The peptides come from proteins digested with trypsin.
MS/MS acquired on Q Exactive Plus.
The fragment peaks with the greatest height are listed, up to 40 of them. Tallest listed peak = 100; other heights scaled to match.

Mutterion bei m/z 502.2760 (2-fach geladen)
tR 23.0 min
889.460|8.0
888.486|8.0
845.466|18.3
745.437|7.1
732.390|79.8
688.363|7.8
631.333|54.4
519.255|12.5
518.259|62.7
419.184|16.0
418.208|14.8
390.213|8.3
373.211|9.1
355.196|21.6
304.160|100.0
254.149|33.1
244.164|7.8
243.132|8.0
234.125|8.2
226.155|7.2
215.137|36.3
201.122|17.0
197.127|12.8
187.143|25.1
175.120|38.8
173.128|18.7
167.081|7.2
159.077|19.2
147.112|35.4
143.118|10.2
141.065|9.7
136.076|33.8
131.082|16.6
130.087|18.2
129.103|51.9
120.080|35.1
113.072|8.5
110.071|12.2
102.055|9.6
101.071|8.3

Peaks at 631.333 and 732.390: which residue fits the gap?
Taking the difference yields 101.057, in agreement with threonine (T), residue mass 101.048.

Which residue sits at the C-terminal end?
Arginine, written R.

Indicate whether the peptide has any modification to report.
None to report.

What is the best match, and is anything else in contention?
GTLTIVDER, probability 99%

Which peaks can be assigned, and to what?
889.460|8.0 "unassigned"
888.486|8.0 "unassigned"
845.466|18.3 "y7"
745.437|7.1 "unassigned"
732.390|79.8 "y6"
688.363|7.8 "unassigned"
631.333|54.4 "y5"
519.255|12.5 "unassigned"
518.259|62.7 "y4"
419.184|16.0 "y3"
418.208|14.8 "unassigned"
390.213|8.3 "unassigned"
373.211|9.1 "b4"
355.196|21.6 "b4-18"
304.160|100.0 "y2"
254.149|33.1 "b3-18"
244.164|7.8 "a3"
243.132|8.0 "unassigned"
234.125|8.2 "unassigned"
226.155|7.2 "unassigned"
215.137|36.3 "internal-TL"
201.122|17.0 "unassigned"
197.127|12.8 "internal-TL-18"
187.143|25.1 "internal-TL-28"
175.120|38.8 "y1"
173.128|18.7 "unassigned"
167.081|7.2 "unassigned"
159.077|19.2 "b2"
147.112|35.4 "unassigned"
143.118|10.2 "unassigned"
141.065|9.7 "b2-18"
136.076|33.8 "unassigned"
131.082|16.6 "a2"
130.087|18.2 "unassigned"
129.103|51.9 "unassigned"
120.080|35.1 "unassigned"
113.072|8.5 "unassigned"
110.071|12.2 "unassigned"
102.055|9.6 "E immonium"
101.071|8.3 "unassigned"

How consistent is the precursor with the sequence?
Calc. m/z 502.2746, error +2.9 ppm.

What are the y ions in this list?
y1, y2, y3, y4, y5, y6 and y7.

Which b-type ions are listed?
b2 and b4.